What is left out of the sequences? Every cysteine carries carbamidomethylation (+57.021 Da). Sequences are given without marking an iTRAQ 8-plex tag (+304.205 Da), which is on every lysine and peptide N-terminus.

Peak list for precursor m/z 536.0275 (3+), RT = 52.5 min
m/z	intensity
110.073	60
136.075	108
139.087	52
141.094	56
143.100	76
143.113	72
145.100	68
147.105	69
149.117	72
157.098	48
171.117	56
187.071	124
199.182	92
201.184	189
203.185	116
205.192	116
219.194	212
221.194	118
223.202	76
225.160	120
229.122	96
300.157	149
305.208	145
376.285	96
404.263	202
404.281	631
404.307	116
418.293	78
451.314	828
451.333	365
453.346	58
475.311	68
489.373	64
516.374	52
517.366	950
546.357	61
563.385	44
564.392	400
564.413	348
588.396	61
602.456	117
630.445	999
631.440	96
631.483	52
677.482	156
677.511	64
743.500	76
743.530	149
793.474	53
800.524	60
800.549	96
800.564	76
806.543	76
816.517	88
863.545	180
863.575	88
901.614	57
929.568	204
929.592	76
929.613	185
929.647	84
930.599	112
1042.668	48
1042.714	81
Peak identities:
y1: 451.314
y2: 564.392
y3: 677.482
b2: 475.311
b3: 588.396
b5: 816.517
b6: 929.592
b7: 1042.668
cleaved tag: 305.208
Sequence: GLLIDLLIK, probability 98%
Molecular formula: C62[13C]14H136N16[15N]2O18; Theoretical neutral mass: 1605.0690 Da; Mass error: -5.2 ppm; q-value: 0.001; Residues the ladder does not order: G1-L2, I4-D5

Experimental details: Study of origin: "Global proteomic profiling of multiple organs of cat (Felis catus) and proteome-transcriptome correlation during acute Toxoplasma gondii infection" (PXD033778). Derived from Felis catus. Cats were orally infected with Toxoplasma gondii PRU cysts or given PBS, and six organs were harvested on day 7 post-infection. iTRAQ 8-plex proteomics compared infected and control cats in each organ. Conditions of this sample: time: 7 days post-infection. Digestion was done with trypsin. Which instrument? TripleTOF 5600.